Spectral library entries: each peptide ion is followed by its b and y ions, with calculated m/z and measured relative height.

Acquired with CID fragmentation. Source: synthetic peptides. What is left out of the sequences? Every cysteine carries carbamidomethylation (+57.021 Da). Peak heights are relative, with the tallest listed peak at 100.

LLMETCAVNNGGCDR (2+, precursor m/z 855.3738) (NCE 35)
290.146   2 "y2" | 358.216   1 "b3" | 446.191   1 "y8^2+" | 450.177   5 "y3" | 481.709   1 "y9^2+" |
487.258   5 "b4" | 507.198   9 "y4" | 561.724   2 "y10^2+" | 564.219   28 "y5" | 588.306   5 "b5" |
612.248   4 "y11^2+" | 676.770   3 "y12^2+" | 678.262   28 "y6" | 742.290   43 "y13^2+" | 748.337   7 "b6" |
792.305   100 "y7" | 798.832   3 "y14^2+" | 819.374   15 "b7" | 891.374   43 "y8" | 918.442   31 "b8" |
962.411   31 "y9" | 1032.485   9 "b9" | 1122.442   34 "y10" | 1146.528   10 "b10" | 1203.550   4 "b11" |
1223.489   30 "y11" | 1260.571   3 "b12" | 1352.532   12 "y12" | 1420.602   3 "b13" | 1483.572   6 "y13" |
1535.629   4 "b14" | 1596.656   1 "y14"

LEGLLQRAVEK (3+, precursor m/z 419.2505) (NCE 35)
147.113   1 "y1" | 188.116   1 "y3^2+" | 243.134   10 "b2" | 276.155   1 "y2" | 300.155   1 "b3" |
301.685   1 "y5^2+" | 365.714   1 "y6^2+" | 375.224   1 "y3" | 405.745   1 "b7^2+" | 413.239   1 "b4" |
422.256   1 "y7^2+" | 441.264   1 "b8^2+" | 446.261   1 "y4" | 478.798   1 "y8^2+" | 490.798   1 "b9^2+" |
507.309   100 "y9^2+" | 526.324   1 "b5" | 555.319   1 "b10^2+" | 571.830   16 "y10^2+" | 602.362   1 "y5" |
654.382   1 "b6" | 730.421   1 "y6" | 810.483   1 "b7" | 843.505   1 "y7" | 881.520   1 "b8" |
980.589   1 "b9"

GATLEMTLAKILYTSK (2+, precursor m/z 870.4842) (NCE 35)
335.193   7 "y3" | 343.198   3 "b4" | 462.282   3 "y8^2+" | 472.240   5 "b5" | 498.256   21 "y4" |
508.776   3 "b10^2+" | 565.318   2 "b11^2+" | 569.348   3 "y10^2+" | 603.281   6 "b6" | 611.340   14 "y5" |
621.860   3 "b12^2+" | 634.868   4 "y11^2+" | 699.389   12 "y12^2+" | 703.392   12 "b13^2+" | 704.328   8 "b7" |
724.424   23 "y6" | 755.931   12 "y13^2+" | 797.431   13 "b15^2+" | 806.455   23 "y14^2+" | 817.412   9 "b8" |
841.974   73 "y15^2+" | 852.519   100 "y7" | 888.450   8 "b9" | 923.556   38 "y8" | 1016.544   4 "b10" |
1036.640   21 "y9" | 1129.629   18 "b11" | 1137.688   33 "y10" | 1242.713   20 "b12" | 1268.728   31 "y11" |
1397.771   21 "y12" | 1405.776   11 "b13" | 1506.824   5 "b14" | 1510.855   2 "y13" | 1593.856   5 "b15" |
1611.903   3 "y14"

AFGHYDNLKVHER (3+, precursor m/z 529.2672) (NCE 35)
152.584   1 "y2^2+" | 175.119   9 "y1" | 207.100   1 "b4^2+" | 219.113   6 "b2" | 221.114   2 "y3^2+" |
270.648   5 "y4^2+" | 276.134   2 "b3" | 288.632   1 "b5^2+" | 304.162   4 "y2" | 334.696   6 "y5^2+" |
346.145   1 "b6^2+" | 391.238   2 "y6^2+" | 403.167   2 "b7^2+" | 413.193   9 "b4" | 441.220   23 "y3" |
448.259   22 "y7^2+" | 459.709   4 "b8^2+" | 505.773   52 "y8^2+" | 523.756   27 "b9^2+" | 540.289   27 "y4" |
573.291   9 "b10^2+" | 576.257   4 "b5" | 587.304   35 "y9^2+" | 641.820   3 "b11^2+" | 655.834   19 "y10^2+" |
668.384   8 "y5" | 684.344   100 "y11^2+" | 691.283   10 "b6" | 706.341   14 "b12^2+" | 757.879   6 "y12^2+" |
781.468   1 "y6" | 805.326   4 "b7" | 895.511   3 "y7" | 918.410   11 "b8" | 1010.538   1 "y8" |
1046.505   1 "b9" | 1145.574   1 "b10" | 1173.601   1 "y9"